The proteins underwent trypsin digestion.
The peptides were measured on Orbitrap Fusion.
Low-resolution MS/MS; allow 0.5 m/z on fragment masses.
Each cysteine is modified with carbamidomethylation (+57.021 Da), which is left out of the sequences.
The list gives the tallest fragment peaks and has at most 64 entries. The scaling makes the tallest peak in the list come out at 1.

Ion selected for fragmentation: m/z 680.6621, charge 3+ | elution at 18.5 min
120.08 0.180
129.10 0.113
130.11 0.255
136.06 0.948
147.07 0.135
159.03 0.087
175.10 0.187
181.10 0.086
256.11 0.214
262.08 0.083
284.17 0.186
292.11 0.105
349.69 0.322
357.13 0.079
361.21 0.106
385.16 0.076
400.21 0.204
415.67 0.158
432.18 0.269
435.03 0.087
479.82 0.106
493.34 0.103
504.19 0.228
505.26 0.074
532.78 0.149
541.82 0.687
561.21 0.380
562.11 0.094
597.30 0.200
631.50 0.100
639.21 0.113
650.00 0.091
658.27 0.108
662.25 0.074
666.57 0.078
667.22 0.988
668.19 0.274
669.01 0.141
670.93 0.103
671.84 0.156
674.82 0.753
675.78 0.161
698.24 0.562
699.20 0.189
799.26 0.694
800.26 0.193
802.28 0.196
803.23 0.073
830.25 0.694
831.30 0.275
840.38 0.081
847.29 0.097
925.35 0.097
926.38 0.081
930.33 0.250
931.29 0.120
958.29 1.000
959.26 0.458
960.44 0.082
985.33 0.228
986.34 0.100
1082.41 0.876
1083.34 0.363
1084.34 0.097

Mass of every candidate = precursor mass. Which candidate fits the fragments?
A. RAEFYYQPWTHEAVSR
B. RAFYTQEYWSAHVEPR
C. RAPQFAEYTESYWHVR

A (RAEFYYQPWTHEAVSR).

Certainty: 99%
Marked peaks: [(175.10, "y1+"), (262.08, "y2+"), (361.21, "y3+"), (181.10, "y3++"), (432.18, "y4+"), (561.21, "y5+"), (698.24, "y6+"), (349.69, "y6++"), (799.26, "y7+"), (400.21, "y7++"), (985.33, "y8+"), (493.34, "y8++"), (1082.41, "y9+"), (541.82, "y9++"), (357.13, "b3+"), (504.19, "b4+"), (667.22, "b5+"), (830.25, "b6+"), (415.67, "b6++"), (958.29, "b7+"), (479.82, "b7++"), (671.84, "b10++"), (840.38, "b13++"), (532.78, "y9-H2O++"), (639.21, "a5+"), (802.28, "a6+"), (930.33, "a7+"), (674.82, "prec-H2O+++"), (120.08, "immonium F"), (136.06, "immonium Y"), (159.03, "immonium W"), (505.26, "b4+ 13C"), (562.11, "y5+ 13C"), (668.19, "b5+ 13C"), (699.20, "y6+ 13C"), (800.26, "y7+ 13C"), (831.30, "b6+ 13C"), (959.26, "b7+ 13C"), (986.34, "y8+ 13C"), (1083.34, "y9+ 13C")]